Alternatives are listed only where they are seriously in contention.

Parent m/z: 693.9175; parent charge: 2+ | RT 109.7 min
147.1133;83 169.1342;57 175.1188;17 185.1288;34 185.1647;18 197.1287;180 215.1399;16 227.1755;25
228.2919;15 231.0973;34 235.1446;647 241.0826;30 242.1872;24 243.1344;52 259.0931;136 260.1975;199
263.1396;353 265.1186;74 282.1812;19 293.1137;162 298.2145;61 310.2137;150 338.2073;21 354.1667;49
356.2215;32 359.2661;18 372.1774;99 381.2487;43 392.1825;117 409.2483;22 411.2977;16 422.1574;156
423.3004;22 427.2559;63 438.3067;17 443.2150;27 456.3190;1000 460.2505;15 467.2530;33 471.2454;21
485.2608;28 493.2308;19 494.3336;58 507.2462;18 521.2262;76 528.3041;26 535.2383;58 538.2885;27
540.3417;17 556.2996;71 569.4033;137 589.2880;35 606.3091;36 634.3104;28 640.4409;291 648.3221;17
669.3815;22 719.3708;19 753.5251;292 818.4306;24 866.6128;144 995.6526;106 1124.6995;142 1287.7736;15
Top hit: VYEELLAIPVIK
Certainty: 99%
PTMs: none
Formula: C67H111N13O18
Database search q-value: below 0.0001
Precursor neutral mass: 1385.820 Da
Order not shown by the fragments: V1-Y2
Labelled peaks: 147.1133: y1, 169.1342: int. PV-CO, 185.1288: int. LA, 197.1287: int. PV, 215.1399: int. EL-CO, 227.1755: int. LL, 231.0973: int. EE-CO, 235.1446: a2, 241.0826: int. EE-H2O, 242.1872: y2-H2O, 243.1344: int. EL, 259.0931: int. EE, 260.1975: y2, 263.1396: b2, 265.1186: int. YE-CO, 282.1812: int. AIP, 293.1137: int. YE, 298.2145: int. LLA, 310.2137: int. IPV, 338.2073: int. ELL-H2O, 354.1667: int. EEL-H2O, 356.2215: int. ELL, 359.2661: y3, 372.1774: int. EEL, 381.2487: int. AIPV, 392.1825: b3, 411.2977: int. LLAI, 422.1574: int. YEE, 423.3004: int. IPVI, 427.2559: int. ELLA, 438.3067: y4-H2O, 456.3190: y4, 485.2608: int. EELL, 493.2308: a4, 521.2262: b4, 535.2383: int. YEEL, 569.4033: y5, 634.3104: b5, 640.4409: y6, 753.5251: y7, 818.4306: b7, 866.6128: y8, 995.6526: y9, 1124.6995: y10

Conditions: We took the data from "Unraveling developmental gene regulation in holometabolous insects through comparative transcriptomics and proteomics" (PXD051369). This sample is of Bombyx mori origin. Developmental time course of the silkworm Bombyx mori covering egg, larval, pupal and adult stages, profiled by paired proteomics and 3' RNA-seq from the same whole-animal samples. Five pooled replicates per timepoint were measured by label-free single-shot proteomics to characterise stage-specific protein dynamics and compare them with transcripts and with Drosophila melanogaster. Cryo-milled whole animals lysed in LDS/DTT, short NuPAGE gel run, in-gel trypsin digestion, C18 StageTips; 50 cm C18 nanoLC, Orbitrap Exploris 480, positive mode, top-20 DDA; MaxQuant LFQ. The proteins underwent trypsin digestion. Acquired on Orbitrap Exploris 480 with HCD.